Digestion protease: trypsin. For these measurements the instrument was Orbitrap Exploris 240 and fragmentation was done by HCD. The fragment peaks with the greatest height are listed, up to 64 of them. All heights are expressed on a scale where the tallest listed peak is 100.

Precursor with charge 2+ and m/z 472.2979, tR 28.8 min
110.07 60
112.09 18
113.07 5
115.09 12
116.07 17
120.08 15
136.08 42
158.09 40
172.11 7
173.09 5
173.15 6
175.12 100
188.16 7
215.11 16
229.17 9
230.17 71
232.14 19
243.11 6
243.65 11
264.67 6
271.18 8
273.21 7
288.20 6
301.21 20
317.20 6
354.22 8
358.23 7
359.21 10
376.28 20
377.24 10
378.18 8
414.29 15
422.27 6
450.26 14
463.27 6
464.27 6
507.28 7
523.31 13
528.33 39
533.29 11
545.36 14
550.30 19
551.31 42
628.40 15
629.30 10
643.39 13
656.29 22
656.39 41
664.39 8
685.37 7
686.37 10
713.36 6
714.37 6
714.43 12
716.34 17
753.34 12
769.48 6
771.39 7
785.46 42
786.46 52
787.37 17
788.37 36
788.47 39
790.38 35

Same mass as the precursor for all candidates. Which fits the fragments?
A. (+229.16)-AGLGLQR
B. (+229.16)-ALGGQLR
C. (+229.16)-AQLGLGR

B, i.e. (+229.16)-ALGGQLR.

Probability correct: 0.90
Fragment annotation:
imm. R-NH3	112.09
y1-NH3	158.09
y1	175.12
cleaved tag	230.17
internal GGQ	243.11
y2-NH3	271.18
a1	273.21
y2	288.20
b1	301.21
b2	414.29
b4	528.33
a5	628.40
y6	643.39
b5	656.39
b6	769.48